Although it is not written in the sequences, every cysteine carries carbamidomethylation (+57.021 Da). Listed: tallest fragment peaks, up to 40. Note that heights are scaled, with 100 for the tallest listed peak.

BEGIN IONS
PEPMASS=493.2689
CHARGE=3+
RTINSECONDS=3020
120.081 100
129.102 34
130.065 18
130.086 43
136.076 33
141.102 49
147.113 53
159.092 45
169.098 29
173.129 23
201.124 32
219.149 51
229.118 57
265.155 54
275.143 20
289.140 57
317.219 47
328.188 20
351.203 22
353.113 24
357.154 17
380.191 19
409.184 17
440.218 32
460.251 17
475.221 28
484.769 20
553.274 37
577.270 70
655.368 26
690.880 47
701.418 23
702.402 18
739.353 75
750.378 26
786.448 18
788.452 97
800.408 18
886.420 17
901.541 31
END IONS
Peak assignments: {"147.113": "y1+ +K", "317.219": "y3+ +GI", "701.418": "y7+", "788.452": "y8+ +S", "901.541": "y9+ +I", "655.368": "y13++", "690.880": "y14++ +A", "169.098": "b2+ +PA", "440.218": "b5+ +GVD", "577.270": "b6+ +H", "289.140": "b6++", "129.102": "y1-H2O+", "130.086": "y1-NH3+", "380.191": "b8-H2O++", "141.102": "a2+", "173.129": "int. IS-CO", "201.124": "int. IS", "409.184": "int. GVDH"}
Ranked matches:
* PAGVDHISAVVDGIK (0.99)
Molecular formula: C65H108N18O21
Monoisotopic mass: 1476.7936 Da
Matched intensity: 50%
Bonds covered: 8 of 14
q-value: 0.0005
Protein match: Triosephosphate isomerase (AO090026000543, Q2UEP1)
Residues: 210-224

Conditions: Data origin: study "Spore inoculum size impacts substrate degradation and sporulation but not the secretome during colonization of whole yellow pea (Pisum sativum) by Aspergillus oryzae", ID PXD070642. The study covers Lathyrus oleraceus and Aspergillus oryzae RIB40. Experimental condition: material: aqueous extract of colonized pea; time: 7 days; medium: whole yellow pea (solid-state fermentation). The proteins had been digested by trypsin. The instrument was Orbitrap Exploris 480.